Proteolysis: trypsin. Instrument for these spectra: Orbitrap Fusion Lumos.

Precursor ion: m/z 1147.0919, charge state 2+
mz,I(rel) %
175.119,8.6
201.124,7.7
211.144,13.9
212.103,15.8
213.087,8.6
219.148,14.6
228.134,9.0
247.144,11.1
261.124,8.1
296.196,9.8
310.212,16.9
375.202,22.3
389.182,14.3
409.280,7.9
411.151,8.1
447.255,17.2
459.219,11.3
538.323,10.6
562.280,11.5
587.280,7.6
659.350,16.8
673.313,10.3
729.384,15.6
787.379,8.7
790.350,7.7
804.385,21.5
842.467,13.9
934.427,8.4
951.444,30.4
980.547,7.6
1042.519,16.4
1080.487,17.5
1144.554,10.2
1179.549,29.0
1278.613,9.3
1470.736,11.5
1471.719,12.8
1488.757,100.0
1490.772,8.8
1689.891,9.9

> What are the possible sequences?
FVQTESLPLVVEFNQDTAQK
Probability correct: 99%

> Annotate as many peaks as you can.
1488.757 y13; 951.444 y8; 1179.549 y10; 375.202 b3; 804.385 y7; 1080.487 y9; 447.255 y4; 310.212 internal PLV; 219.148 a2; 211.144 internal LP; 1471.719 y13-NH3; 1470.736 y13-H2O; 562.280 y5; 459.219 b4-NH3; 247.144 b2; 538.323 internal PLVVE; 673.313 y6-NH3; 1278.613 y11; 228.134 internal VQ; 787.379 b7-H2O; 934.427 y8-NH3; 409.280 internal PLVV; 201.124 internal SL; 587.280 b5-H2O

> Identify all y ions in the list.
y4, y5, y7, y8, y9, y10, y11 and y13.

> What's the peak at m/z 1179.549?
You are looking at y10 at m/z 1179.549, which corresponds to the last 10 residues (VEFNQDTAQK), charge 1+.